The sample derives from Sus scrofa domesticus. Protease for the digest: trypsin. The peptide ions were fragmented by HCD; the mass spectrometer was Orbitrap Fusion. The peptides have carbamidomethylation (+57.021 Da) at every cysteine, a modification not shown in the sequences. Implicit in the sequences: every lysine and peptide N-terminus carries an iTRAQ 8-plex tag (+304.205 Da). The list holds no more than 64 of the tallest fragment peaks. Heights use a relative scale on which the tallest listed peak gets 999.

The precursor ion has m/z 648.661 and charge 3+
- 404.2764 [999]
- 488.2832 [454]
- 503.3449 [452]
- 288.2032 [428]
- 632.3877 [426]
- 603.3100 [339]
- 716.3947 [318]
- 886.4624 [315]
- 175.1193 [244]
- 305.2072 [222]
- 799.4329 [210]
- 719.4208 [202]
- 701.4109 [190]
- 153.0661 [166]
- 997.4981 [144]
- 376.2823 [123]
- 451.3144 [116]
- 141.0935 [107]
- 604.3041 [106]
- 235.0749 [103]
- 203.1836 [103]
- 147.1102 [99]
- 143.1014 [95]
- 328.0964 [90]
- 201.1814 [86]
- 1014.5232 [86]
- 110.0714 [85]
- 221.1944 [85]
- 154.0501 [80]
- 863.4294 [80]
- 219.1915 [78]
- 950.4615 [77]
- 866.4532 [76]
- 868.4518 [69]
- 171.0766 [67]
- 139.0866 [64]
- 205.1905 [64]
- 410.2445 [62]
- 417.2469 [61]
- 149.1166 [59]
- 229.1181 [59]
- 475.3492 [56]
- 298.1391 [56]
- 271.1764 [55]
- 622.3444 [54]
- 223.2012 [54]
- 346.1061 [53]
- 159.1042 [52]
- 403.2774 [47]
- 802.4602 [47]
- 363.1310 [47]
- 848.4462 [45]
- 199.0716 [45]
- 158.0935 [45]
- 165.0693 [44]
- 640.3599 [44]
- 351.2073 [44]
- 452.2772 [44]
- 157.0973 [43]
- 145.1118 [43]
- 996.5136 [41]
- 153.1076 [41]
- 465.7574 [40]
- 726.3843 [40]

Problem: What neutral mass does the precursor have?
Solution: Using (m/z − 1.00728) × 3, the mass is 1942.961 Da.

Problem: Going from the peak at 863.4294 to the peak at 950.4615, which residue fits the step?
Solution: The gap is 87.0321, which matches serine (S), residue mass 87.0320.

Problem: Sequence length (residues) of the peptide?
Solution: Length: 14 residues.

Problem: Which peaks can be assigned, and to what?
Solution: {"488.2832": "y4", "503.3449": "b2", "288.2032": "y2", "632.3877": "b3", "603.3100": "y5", "716.3947": "y6", "886.4624": "y8-CH4SO", "175.1193": "y1", "799.4329": "y7-CH4SO", "719.4208": "b4", "701.4109": "b4-H2O", "376.2823": "a1", "235.0749": "int(SM[+15.9949])", "1014.5232": "y9-CH4SO", "863.4294": "y7", "950.4615": "y8", "866.4532": "b5", "417.2469": "y3", "229.1181": "int(VE)", "271.1764": "y2-NH3", "802.4602": "b5-CH4SO", "363.1310": "int(SM[+15.9949]Q)", "848.4462": "b5-H2O", "158.0935": "y1-NH3"}

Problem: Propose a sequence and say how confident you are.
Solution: VVESM[+15.9949]QSM[+15.9949]LDAEIR (confident)

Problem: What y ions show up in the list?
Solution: y1, y2, y3, y4, y5, y6, y7 and y8.

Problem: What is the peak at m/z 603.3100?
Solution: m/z 603.3100, ion y5, the last 5 residues (DAEIR), charge 1+.

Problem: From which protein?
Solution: Myosin-2 (MYH2, Q9TV63), residues 1597 to 1610 (shared; other genes: 10).

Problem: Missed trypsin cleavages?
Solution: It has none.